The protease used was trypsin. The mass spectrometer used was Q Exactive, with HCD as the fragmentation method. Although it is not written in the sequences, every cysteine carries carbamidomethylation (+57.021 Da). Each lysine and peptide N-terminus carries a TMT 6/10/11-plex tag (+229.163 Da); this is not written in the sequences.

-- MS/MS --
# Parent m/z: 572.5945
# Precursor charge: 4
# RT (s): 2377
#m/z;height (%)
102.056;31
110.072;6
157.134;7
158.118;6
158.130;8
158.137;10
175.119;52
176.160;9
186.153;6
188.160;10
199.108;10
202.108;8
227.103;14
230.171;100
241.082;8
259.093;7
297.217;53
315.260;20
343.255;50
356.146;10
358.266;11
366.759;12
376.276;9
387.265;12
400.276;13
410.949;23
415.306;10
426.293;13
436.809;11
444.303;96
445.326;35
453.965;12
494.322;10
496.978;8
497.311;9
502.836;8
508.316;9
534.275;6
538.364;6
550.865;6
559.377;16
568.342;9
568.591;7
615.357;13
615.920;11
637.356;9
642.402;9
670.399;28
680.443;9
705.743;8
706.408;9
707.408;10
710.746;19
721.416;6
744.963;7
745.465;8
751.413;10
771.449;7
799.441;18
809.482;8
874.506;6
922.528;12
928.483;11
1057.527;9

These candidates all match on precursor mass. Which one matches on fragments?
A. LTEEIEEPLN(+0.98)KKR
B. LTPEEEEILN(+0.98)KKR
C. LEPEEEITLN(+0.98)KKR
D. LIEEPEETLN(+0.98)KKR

B, sequence LTPEEEEILN(+0.98)KKR. Matching b and y ions: 9 for A, 20 for B, 6 for C and 6 for D.

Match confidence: firm
Fragment matches:
175.119,y1
445.326,y3++
297.217,y3+++
502.836,y4++
559.377,y5++
615.920,y6++
410.949,y6+++
680.443,y7++
453.965,y7+++
744.963,y8++
496.978,y8+++
809.482,y9++
922.528,y11++
615.357,y11+++
343.255,b1
444.303,b2
670.399,b4
799.441,b5
928.483,b6
1057.527,b7
436.809,y3-NH3++
494.322,y4-NH3++
550.865,y5-NH3++
426.293,b2-H2O
315.260,a1
642.402,a4
771.449,a5
568.342,p-NH3++++
199.108,internal TP
227.103,internal PE
241.082,internal EE-H2O
259.093,internal EE
356.146,internal PEE
102.056,E immonium
230.171,intact tag
497.311,y8+++ isotope
568.591,p-NH3++++ isotope
745.465,y8++ isotope